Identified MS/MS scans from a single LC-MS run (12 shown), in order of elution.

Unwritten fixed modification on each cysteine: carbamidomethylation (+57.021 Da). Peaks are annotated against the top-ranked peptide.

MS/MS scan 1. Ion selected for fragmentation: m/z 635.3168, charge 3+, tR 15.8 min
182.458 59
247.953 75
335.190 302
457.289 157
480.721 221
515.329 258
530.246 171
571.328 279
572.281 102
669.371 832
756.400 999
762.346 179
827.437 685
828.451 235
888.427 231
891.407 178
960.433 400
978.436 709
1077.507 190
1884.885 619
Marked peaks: y4 457.289; y6 +PD 669.371; y6++ 335.190; y7 +S 756.400; y8 +A 827.437; y18++ 888.427; b9 891.407; b10 +S 978.436; b11 +V 1077.507; b10-H2O 960.433; b10-H2O++ 480.721; b11-H2O++ 530.246
Top candidate: KGSTSTAEESVASPDGKPR 0.90

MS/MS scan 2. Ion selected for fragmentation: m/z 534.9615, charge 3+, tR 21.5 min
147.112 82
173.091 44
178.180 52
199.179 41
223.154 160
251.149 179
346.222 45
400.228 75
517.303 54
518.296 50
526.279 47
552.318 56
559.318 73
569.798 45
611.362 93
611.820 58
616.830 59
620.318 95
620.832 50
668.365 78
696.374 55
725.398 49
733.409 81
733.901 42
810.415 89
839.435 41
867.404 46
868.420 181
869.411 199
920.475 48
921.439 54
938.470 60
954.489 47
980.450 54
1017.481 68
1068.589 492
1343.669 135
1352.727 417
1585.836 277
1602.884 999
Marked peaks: y1 +K 147.112; y5 559.318; y6 +H 696.374; y7 +N 810.415; y8 +Q 938.470; y9++ +L 526.279; y10++ +S 569.798; y11++ +T 620.318; y12 +I 1352.727; y13++ +L 733.409; b2 +HL 251.149; b5 +ITS 552.318; b12 1343.669; y8-NH3 921.439; y11-NH3++ 611.820; y12-NH3++ 668.365; b3-H2O 346.222; a2 223.154
Top candidate: HLITSLQNHNGQLK 0.99

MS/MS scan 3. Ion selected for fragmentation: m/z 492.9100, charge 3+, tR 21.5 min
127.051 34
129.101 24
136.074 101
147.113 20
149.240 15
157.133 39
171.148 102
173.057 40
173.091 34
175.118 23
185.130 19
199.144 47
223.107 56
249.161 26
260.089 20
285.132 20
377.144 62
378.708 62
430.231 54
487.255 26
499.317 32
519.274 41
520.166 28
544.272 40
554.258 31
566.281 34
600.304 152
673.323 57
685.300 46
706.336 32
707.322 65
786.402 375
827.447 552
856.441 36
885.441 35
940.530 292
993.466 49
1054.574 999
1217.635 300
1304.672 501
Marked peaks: y1 +R 175.118; y6 600.304; y7++ +R 378.708; y8 +A 827.447; y9 +I 940.530; y10 +N 1054.574; y11 +Y 1217.635; y12 +S 1304.672; b2 +GD 173.057; b3 +S 260.089; y10-NH3++ 519.274; b5-NH3 520.166; int IA-CO 157.133; int IA 185.130; imm. Y 136.074
Top candidate: GDSYNIARPPGSSR 0.99

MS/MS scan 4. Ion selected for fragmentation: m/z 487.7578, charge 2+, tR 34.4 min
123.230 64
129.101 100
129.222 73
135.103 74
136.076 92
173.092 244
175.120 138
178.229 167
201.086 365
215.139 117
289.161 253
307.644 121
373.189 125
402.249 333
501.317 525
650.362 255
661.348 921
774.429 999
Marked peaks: y1 +R 175.120; y3 +GG 289.161; y4 +L 402.249; y5 +V 501.317; y6 +C 661.348; y7 +L 774.429; b2 +AE 201.086; a2 173.092; int LCV 373.189
Top candidate: AELCVLGGR 0.99

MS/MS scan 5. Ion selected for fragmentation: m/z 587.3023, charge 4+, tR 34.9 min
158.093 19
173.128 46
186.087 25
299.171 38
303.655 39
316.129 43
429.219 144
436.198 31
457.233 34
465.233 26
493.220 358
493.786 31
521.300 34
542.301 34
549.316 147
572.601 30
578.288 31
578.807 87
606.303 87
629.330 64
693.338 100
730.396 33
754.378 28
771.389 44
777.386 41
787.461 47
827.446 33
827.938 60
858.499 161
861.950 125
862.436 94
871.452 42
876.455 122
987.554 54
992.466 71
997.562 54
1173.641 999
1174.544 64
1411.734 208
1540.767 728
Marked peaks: y3 +NM(ox)R 436.198; y4 +G 493.220; y5 +I 606.303; y5++ 303.655; y6 +S 693.338; b5 549.316; b9 997.562; b13 1411.734; b14 +E 1540.767; y1-NH3 158.093; y4-CH4SO 429.219; b7-NH3 730.396; b16-H2O++ 861.950; b16-NH3++ 862.436
Top candidate: LAQHVPTLHPTSEELSIGNM(ox)R 0.90

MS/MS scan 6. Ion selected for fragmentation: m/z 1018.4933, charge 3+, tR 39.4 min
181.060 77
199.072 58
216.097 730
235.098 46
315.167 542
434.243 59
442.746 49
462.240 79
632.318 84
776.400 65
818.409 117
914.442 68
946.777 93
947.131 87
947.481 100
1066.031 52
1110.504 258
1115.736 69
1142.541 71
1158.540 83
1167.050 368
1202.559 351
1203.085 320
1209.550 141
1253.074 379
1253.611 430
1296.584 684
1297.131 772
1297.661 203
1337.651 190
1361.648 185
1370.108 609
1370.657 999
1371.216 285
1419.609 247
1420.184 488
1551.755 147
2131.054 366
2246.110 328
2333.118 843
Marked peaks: y7 818.409; y9 +YE 1110.504; y11 +QV 1337.651; y13 +TI 1551.755; y13++ 776.400; y18 2131.054; y18++ 1066.031; y19 +D 2246.110; y20 +S 2333.118; y20++ 1167.050; y21++ +A 1202.559; b2 +SQ 216.097; b3 +V 315.167; b4 +F 462.240; y20-NH3++ 1158.540; y24-NH3++ 1361.648; b2-NH3 199.072; b17-NH3++ 914.442
Top candidate: SQVFSTASDNQHTVTIQVYEGERPMTK 0.90

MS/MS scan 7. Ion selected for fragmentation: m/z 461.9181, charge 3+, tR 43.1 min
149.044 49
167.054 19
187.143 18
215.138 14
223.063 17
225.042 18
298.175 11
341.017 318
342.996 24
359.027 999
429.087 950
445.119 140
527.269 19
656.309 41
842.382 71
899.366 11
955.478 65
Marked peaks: y4 527.269; y5 +E 656.309; y6 +W 842.382; y7 +L 955.478; b2 +LT 215.138; b3-H2O 298.175; a2 187.143
Top candidate: LTTLLWESQHR 0.90

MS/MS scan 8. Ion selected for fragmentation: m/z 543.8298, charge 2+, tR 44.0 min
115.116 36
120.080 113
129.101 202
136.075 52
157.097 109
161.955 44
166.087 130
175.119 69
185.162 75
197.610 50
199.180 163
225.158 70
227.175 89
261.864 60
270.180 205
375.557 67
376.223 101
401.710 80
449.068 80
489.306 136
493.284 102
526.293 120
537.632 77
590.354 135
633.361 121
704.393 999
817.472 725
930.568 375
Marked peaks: y4 376.223; y5 +L 489.306; y6 +T 590.354; y7 +N 704.393; y8 +L 817.472; y9 +L 930.568; b2 +GV 157.097; b3 +L 270.180; a2 129.101; int LL-CO 199.180; int LL 227.175
Top candidate: GVLLNTLSAAK 0.99

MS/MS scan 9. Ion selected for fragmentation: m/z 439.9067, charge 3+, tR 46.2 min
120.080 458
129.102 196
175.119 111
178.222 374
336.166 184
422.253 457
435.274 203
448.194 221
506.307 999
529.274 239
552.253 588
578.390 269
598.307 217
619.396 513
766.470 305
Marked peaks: y1 +R 175.119; y3 +IF 435.274; y4 +A 506.307; y5 +L 619.396; y6 +F 766.470; b5 552.253; y9-H2O++ 529.274; imm. F 120.080
Top candidate: NKGDHFLAIFR 0.99

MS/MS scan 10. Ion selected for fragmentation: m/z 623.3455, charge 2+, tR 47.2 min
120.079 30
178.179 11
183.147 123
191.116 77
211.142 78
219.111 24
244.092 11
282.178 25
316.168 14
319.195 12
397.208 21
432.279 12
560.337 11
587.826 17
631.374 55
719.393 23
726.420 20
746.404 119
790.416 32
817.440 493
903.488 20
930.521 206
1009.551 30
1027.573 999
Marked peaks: y3 +TAK 319.195; y4 +L 432.279; y5 +Q 560.337; y6 +A 631.374; y7 +D 746.404; y8 +A 817.440; y9 +L 930.521; y10 +P 1027.573; y11++ +F 587.826; b2 +AF 219.111; b3 +P 316.168; y10-H2O 1009.551; a2 191.116; int PL-CO 183.147; int PL 211.142; int PLA 282.178; int PLAD 397.208; imm. F 120.079
Top candidate: AFPLADAQLTAK 0.99

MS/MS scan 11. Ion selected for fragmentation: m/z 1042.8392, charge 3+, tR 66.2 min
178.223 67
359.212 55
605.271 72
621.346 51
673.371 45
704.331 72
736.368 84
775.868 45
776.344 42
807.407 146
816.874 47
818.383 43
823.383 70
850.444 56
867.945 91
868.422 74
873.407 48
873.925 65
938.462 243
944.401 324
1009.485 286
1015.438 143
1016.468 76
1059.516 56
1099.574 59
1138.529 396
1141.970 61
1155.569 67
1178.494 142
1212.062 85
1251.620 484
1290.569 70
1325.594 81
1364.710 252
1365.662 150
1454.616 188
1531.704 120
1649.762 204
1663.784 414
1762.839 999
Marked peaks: y5 621.346; y6 +D 736.368; y7 +A 807.407; y9 +AM 1009.485; y10 +E 1138.529; y11 +L 1251.620; y12 +L 1364.710; y16++ 868.422; b10 1290.569; b14 1663.784; b15 +V 1762.839; b16++ +L 938.462; b18++ +LE 1059.516; b13-H2O 1531.704; b14-H2O++ 823.383; b15-NH3++ 873.407
Top candidate: IPLQYYHNNM(ox)TGTNVLLEAMADNNVFK 0.90

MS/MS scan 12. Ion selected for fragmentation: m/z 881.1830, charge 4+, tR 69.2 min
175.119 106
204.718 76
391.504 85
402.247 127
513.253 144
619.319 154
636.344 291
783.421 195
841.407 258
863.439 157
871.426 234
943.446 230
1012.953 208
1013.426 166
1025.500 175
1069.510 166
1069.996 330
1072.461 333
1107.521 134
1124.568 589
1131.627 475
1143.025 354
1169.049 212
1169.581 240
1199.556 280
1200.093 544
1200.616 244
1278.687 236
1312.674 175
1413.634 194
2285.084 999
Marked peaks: y1 +R 175.119; y3 +LN 402.247; y5 +SF 636.344; y6 +F 783.421; y7 +C 943.446; y13++ 841.407; y16++ +DEV 1012.953; y17++ +I 1069.510; y18 +F 2285.084; y18++ 1143.025; b8 871.426; b10 +PG 1025.500; b10++ 513.253; b11 +V 1124.568; b12++ +L 619.319; b11-NH3 1107.521
Top candidate: EEGKAEINPGVLFIDEVHMLDIECFSFLNR 0.90

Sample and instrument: The sample material stems from Drosophila melanogaster. Experimental condition: strain: S2 cells; material: nuclear extract; extract: immunoprecipitation eluate. Proteins were proteolysed with trypsin. The mass spectrometer used for acquisition was Orbitrap Fusion Lumos.